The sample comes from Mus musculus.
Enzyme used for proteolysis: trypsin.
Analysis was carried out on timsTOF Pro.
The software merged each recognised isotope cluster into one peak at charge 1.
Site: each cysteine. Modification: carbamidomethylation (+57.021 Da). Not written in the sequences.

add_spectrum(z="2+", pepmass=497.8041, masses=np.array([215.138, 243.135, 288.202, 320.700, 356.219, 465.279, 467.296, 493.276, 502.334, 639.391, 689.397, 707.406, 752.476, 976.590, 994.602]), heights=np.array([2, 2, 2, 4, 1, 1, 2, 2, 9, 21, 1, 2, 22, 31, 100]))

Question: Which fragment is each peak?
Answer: 288.202 y2 +IR | 502.334 y3 +K(hib) | 639.391 y4 +H | 752.476 y5 +I | 243.135 b2 +EI | 356.219 b3 +I | 493.276 b4 +H | 707.406 b5 +K(hib) | 689.397 b5-H2O | 215.138 a2 | 465.279 a4 | 994.602 precursor

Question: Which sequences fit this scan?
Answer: {"EIIHK(hib)IR": 0.90}

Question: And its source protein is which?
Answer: Signal transducer and activator of transcription 1 (Stat1, P42225), residues 212 to 218.